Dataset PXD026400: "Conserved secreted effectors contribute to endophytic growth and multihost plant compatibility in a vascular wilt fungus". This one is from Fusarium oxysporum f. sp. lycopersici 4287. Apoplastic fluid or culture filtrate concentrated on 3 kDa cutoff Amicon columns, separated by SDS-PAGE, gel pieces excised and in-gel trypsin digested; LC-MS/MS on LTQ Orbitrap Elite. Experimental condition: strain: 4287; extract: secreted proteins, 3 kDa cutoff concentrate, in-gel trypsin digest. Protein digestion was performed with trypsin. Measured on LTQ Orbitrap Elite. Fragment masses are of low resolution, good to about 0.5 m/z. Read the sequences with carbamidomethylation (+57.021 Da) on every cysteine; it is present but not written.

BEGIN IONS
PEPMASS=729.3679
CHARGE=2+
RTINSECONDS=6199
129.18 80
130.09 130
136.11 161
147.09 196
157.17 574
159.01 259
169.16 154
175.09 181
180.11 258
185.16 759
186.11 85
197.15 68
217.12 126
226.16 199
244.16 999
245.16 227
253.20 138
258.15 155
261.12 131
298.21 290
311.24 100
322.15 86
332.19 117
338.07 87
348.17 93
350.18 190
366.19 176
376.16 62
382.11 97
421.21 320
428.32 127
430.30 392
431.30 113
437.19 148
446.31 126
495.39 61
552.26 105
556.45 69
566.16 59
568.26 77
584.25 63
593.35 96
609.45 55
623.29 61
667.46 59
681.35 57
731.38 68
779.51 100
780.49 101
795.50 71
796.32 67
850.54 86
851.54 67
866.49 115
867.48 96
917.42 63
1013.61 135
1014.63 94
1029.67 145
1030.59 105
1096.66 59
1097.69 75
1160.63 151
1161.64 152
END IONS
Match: LAIM[Oxidation]YAWYWPK [good]; LAIMYAWYW[Oxidation]PK [speculative]
These differ only in where the modification sits.
Formula: C74H100N14O15S
Monoisotopic mass: 1456.7213 Da
Bond coverage: 9 of 10
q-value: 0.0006
Stretches of unproven order: L1-A2
Annotated peaks (top candidate): y1-H2O = 129.18, y1-NH3 = 130.09, immonium Y = 136.11, y1 = 147.09, a2 = 157.17, immonium W = 159.01, b2 = 185.16, y2-H2O = 226.16, y2 = 244.16, b3 = 298.21, y3 = 430.30, y3 isotope = 431.30, y4 = 593.35, y5 = 779.51, y6 = 850.54, y7 = 1013.61, y7 isotope = 1014.63, y8 = 1160.63